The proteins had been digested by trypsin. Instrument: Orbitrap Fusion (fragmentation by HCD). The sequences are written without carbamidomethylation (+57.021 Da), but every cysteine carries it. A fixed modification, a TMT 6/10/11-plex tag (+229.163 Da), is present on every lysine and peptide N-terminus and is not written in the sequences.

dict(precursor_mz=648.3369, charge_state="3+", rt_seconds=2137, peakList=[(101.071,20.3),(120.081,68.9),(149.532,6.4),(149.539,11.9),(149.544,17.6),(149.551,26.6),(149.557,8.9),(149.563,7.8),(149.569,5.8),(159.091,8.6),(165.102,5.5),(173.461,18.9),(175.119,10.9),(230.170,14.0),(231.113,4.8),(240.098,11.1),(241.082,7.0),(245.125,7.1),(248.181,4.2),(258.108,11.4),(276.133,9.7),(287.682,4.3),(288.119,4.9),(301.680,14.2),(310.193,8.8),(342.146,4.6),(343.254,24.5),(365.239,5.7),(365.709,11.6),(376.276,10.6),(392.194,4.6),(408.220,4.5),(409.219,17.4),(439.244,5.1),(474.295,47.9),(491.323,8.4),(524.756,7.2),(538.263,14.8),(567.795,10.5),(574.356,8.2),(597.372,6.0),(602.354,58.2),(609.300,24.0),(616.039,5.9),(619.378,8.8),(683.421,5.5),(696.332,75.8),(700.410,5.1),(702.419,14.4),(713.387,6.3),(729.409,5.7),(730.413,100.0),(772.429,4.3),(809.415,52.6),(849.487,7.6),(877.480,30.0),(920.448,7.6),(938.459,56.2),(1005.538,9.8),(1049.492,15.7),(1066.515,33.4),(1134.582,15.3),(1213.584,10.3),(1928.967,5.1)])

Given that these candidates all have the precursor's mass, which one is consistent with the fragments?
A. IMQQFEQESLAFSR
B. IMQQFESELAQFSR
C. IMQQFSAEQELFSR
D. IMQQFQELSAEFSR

Choice D (IMQQFQELSAEFSR). b and y ions matched: 11 for A, 9 for B, 9 for C and 16 for D.

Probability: 0.99
Peaks accounted for: [(101.07, "Imm-Q"), (120.08, "Imm-F"), (175.12, "y1+"), (230.17, "tag ion"), (240.10, "QE-H2O internal"), (245.13, "y2-NH3+"), (258.11, "QE internal"), (276.13, "QF internal"), (288.12, "SAE internal"), (343.25, "b1+"), (392.19, "y3-NH3+"), (409.22, "y3+"), (474.30, "b2+"), (524.76, "y9-H2O++"), (538.26, "y4+"), (574.36, "a3+"), (602.35, "b3+"), (609.30, "y5+"), (696.33, "y6+"), (702.42, "a4+"), (713.39, "b4-NH3+"), (730.41, "b4+"), (809.42, "y7+"), (849.49, "a5+"), (877.48, "b5+"), (920.45, "y8-H2O+"), (938.46, "y8+"), (1005.54, "b6+"), (1049.49, "y9-NH3+"), (1066.52, "y9+"), (1134.58, "b7+"), (1213.58, "y10+")]